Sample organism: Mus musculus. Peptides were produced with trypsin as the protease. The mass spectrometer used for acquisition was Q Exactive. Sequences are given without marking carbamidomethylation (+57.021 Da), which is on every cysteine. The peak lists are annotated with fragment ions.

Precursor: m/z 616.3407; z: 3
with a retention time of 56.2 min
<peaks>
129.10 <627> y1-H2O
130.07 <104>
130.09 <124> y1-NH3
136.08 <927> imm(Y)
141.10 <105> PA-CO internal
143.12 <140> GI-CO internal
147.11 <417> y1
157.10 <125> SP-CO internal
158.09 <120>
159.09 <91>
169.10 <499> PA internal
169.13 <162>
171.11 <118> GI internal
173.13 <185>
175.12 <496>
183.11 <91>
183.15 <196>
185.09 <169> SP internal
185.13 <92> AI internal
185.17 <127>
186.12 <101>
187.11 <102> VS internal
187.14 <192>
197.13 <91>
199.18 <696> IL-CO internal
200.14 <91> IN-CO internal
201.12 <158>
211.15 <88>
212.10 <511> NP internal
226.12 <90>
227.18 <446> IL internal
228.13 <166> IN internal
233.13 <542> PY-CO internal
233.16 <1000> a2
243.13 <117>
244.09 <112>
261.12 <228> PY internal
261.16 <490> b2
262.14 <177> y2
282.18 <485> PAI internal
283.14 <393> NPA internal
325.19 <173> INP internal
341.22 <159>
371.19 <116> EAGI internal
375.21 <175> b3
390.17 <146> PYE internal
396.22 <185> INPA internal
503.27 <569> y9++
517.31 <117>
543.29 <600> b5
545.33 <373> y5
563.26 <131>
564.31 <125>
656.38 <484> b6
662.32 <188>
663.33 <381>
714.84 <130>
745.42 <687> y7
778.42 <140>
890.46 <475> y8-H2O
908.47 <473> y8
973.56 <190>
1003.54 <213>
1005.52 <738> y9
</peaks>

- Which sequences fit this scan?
  1. FINPAIVSPYEAGILDK	0.99

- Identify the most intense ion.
  What appears at m/z 233.16 is a2, namely the first 2 residues (FI), charge 1+, minus CO.

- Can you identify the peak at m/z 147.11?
  That's y1 at m/z 147.11, in other words the last residue (K), charge 1+.